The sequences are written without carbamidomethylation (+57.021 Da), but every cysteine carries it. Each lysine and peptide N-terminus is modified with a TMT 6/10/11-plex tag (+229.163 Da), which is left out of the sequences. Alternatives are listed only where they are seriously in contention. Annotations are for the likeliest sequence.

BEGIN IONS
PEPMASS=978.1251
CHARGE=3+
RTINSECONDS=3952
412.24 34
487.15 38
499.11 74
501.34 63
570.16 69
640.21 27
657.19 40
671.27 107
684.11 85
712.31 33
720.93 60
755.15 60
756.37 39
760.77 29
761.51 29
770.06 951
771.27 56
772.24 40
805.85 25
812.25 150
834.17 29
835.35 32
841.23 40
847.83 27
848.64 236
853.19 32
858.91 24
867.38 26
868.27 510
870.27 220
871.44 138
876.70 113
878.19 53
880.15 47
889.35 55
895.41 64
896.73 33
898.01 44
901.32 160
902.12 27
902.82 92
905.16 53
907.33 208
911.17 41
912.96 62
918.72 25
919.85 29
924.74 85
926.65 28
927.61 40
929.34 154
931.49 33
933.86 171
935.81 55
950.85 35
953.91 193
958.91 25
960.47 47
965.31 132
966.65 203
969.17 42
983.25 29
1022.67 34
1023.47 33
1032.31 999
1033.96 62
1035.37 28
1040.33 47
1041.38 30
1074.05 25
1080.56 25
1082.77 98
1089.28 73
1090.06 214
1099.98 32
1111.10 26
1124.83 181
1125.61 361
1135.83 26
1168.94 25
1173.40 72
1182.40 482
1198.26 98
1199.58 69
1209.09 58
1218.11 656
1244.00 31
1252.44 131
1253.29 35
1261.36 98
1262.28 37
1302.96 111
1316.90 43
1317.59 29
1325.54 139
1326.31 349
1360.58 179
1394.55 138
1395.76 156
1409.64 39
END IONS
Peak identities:
y3: 412.24
y4: 499.11
b3: 501.34
y5: 570.16
y7-H3PO4: 657.19
b5-H3PO4: 671.27
y6: 684.11
b10-H3PO4(2+): 720.93
y7: 755.15
b10(2+): 770.06
b12(2+): 868.27
y8: 870.27
y15(2+): 876.70
b14-H3PO4(2+): 898.01
b15-H3PO4(2+): 933.86
b7: 965.31
b16-H3PO4(2+): 983.25
b16(2+): 1032.31
y10: 1040.33
y10 M+1: 1041.38
y19(2+): 1082.77
b17(2+): 1090.06
b19(2+): 1182.40
y12: 1198.26
y13-H3PO4: 1199.58
b20(2+): 1218.11
b21(2+): 1261.36
y23(2+): 1302.96
b22(2+): 1325.54
b23-H3PO4(2+): 1360.58
y14: 1394.55
Peptide: VGDST[+79.9663]PVSEKPVSAAVDANASES[+79.9663]P (prob. 60%) or VGDS[+79.9663]TPVSEKPVSAAVDANASES[+79.9663]P (prob. 35%)
These differ only in where the modification sits.
Protein's organism: Homo sapiens

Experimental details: The sample comes from Homo sapiens. Conditions of this sample: strain: HEK293T; material: cells; extract: phosphopeptide enrichment (Fe-NTA); fraction: 4. The protease used was trypsin. Instrument and fragmentation method: Orbitrap Fusion Lumos, CID. Expect fragment mass errors of up to 0.5 m/z.